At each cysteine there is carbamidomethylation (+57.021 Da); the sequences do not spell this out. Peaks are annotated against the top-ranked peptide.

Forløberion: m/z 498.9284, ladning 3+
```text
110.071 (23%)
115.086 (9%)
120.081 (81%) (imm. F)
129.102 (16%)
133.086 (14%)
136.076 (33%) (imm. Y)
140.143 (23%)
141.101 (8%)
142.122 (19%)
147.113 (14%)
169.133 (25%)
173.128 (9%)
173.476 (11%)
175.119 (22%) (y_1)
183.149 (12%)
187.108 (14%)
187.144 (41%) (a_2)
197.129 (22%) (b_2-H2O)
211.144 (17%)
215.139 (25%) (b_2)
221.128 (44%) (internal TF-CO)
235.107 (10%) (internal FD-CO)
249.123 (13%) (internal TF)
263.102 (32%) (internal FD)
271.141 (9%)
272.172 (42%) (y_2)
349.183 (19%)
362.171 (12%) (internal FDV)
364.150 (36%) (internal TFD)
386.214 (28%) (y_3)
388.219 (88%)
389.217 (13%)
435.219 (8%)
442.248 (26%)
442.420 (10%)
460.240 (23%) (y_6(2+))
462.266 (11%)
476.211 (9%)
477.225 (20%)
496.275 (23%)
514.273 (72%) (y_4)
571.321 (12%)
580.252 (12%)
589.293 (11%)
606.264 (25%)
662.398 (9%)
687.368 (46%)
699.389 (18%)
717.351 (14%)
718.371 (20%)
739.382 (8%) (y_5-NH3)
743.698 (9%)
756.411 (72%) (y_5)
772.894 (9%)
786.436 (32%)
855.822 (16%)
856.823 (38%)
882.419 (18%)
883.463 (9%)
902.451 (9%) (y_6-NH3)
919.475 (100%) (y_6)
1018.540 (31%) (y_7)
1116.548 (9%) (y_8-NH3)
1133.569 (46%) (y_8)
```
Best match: ITFDVYK(+114.04)QNPR
Confidence: 0.99
Modified residues: a diglycine remnant of ubiquitin on K7
Formula: C67H103N19O20
Share of listed intensity explained: 52%
Backbone bonds with an ion: 9 of 10
Precursor neutral mass: 1493.763 Da

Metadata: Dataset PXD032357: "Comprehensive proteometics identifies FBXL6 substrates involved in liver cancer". The sample was taken from Mus musculus. Recorded for this sample: material: liver tissue; health: normal tissue. Protease used: trypsin. The instrument was Orbitrap Fusion, and the fragmentation method was HCD.